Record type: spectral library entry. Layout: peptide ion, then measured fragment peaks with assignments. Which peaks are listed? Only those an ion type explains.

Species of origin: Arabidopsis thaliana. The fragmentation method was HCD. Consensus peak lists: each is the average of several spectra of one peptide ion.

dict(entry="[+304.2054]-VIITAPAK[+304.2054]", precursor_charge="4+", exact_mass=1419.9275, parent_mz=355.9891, m_z=[141.101, 169.096, 187.144, 197.127, 199.180, 215.137, 227.174, 305.206, 310.205, 376.280, 404.275, 451.312, 489.363, 517.358, 522.349, 619.401, 630.443, 713.481], height=[0.281, 0.085, 0.031, 0.159, 0.115, 0.031, 0.032, 0.111, 0.221, 0.125, 1.000, 0.345, 0.055, 0.395, 0.397, 0.073, 0.044, 0.056], ann=["internal-AP-CO", "internal-AP", "internal-IT-CO", "internal-IT-H2O", "internal-II-CO", "internal-IT", "internal-II", "whole tag", "y3 2+", "a1", "b1", "y1", "a2", "b2", "y2", "y3", "b3", "b4-H2O"])
P(correct): 99%

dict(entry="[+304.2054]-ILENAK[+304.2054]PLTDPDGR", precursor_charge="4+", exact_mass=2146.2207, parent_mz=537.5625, m_z=[102.054, 158.093, 213.085, 232.140, 305.210, 390.299, 418.292, 444.218, 531.377, 660.294, 660.419, 774.458, 870.436], height=[0.150, 0.110, 0.098, 1.000, 0.279, 0.121, 0.775, 0.767, 0.300, 0.114, 0.207, 0.205, 0.339], ann=["E immonium", "y1-NH3", "internal-DP", "y2", "whole tag", "a1", "b1", "y4", "b2", "y6", "b3", "b4", "y8"])
P(correct): 99%

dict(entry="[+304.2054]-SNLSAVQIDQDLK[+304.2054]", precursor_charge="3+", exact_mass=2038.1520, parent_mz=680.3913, m_z=[101.071, 228.134, 244.093, 305.209, 392.242, 451.315, 506.285, 564.400, 591.375, 619.371, 688.393, 706.401, 749.445, 759.427, 777.439, 876.507, 1004.568], height=[0.199, 0.144, 0.244, 0.187, 0.216, 0.673, 0.756, 0.400, 0.185, 0.497, 0.631, 0.547, 0.215, 0.386, 1.000, 0.358, 0.169], ann=["Q immonium", "internal-NL", "internal-DQ", "whole tag", "b1", "y1", "b2", "y2", "a3", "b3", "b4-H2O", "b4", "a5", "b5-H2O", "b5", "b6", "b7"])
P(correct): 99%